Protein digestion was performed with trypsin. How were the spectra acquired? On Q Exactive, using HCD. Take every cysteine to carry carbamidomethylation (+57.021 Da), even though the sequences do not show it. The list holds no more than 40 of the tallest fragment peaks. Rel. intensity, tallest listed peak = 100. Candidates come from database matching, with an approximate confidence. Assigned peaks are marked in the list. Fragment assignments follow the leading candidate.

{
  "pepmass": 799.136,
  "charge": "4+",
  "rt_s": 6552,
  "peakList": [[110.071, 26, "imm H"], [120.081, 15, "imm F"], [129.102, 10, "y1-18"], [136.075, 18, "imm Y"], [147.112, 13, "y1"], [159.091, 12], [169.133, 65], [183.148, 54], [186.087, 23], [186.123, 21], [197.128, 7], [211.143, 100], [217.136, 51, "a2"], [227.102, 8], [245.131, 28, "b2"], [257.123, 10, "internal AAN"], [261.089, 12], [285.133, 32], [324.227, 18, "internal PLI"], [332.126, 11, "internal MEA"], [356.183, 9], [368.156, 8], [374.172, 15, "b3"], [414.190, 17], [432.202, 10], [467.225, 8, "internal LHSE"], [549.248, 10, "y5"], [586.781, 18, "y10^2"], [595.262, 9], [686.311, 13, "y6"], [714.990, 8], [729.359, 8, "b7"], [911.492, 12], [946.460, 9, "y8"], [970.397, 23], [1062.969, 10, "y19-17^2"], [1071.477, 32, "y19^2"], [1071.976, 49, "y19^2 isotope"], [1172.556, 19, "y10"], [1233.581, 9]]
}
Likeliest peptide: LMEAANVPLIPGYHGTNQDPEFLHSEADK
Reliability: 0.90
Modified residues: none | Chemical formula: C141H213N37O46S | Calculated monoisotopic mass: 3192.5186 Da | Bond coverage: 9 of 28 | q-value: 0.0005 | Neutral mass: 3192.515 Da | Stretches of unproven order: L1-M2, A4-V7, P8-I10, P11-D19, P20-E21, F22-L23, S25-D28